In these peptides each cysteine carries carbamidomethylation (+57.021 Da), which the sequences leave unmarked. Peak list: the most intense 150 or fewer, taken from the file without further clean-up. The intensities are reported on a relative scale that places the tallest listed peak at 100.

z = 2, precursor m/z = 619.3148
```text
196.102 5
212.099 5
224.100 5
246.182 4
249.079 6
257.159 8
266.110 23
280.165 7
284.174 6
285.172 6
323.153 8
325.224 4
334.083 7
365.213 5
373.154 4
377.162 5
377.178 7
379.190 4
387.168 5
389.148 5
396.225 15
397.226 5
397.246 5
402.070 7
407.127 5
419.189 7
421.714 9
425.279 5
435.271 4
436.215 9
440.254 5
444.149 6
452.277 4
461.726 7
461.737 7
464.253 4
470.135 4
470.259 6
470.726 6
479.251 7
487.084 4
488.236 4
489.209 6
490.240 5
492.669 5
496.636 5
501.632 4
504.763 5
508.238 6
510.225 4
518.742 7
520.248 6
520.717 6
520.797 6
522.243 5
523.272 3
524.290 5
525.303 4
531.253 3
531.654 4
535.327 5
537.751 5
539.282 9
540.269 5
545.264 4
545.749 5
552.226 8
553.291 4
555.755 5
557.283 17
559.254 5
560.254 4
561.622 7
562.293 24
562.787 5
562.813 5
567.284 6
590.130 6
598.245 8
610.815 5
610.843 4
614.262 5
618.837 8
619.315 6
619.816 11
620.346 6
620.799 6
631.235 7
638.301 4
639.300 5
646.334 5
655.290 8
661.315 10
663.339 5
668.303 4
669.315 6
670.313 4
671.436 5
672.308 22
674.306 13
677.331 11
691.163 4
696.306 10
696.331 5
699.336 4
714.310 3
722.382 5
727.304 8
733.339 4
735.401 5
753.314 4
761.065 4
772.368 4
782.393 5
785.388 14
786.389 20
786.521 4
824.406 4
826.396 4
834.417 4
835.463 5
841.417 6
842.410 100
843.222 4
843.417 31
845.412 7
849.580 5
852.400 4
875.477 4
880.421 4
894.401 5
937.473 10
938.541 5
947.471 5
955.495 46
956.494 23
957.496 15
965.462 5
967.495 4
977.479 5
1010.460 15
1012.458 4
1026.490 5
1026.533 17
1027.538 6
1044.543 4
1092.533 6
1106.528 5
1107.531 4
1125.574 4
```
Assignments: y2 +HK 284.174, y3 +L 397.246, y4 +C 557.283, y5 +D 672.308, y6 +I 785.388, y7 +G 842.410, y7(2+) 421.714, y8 +L 955.495, y9 +A 1026.533, y10(2+) +P 562.293, b2 +NP 212.099, b4 +AL 396.225, y4-17 540.269, y5-17 655.290, y7-18 824.406, y8-18 937.473, y9-18(2+) 504.763, y10-18(2+) 553.291, b3-17 266.110, b4-17 379.190, b5-17 436.215, b7-18 663.339, b10-17(2+) 537.751, prec-17(2+) 610.815, prec(2+) 619.315, int. IDC 389.148, b4 M+1 397.226, y7 M+1 843.417, y8 M+1 956.494, y8 M+2 957.496, y9 M+1 1027.538
Top candidate: NPALGIDCLHK
Confidence: high, 99%
Mods: only the fixed ones
Calculated mass: 1236.6285 Da
Precursor error: -10.9 ppm
Bond coverage: 9 of 10
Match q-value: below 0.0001
Specificity: one end was not made by the enzyme

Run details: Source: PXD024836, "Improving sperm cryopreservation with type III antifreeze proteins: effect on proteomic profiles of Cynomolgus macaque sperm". The study asks how antifreeze protein III (AFP III) protects cynomolgus macaque sperm during cryopreservation. Sperm proteomes of three groups were compared: fresh sperm, sperm frozen-thawed without AFP III, and sperm frozen-thawed with 0.1 µg/ml AFP III. Washed sperm were sonicated in lysis buffer, and protein was quantified by BCA and digested with trypsin. Peptides were separated on a 25 cm C18 column with a nanoElute UHPLC and analysed label-free on a timsTOF Pro in PASEF mode. The sample: organism: Macaca fascicularis; material: sperm. The digestion used trypsin. MS used: timsTOF Pro.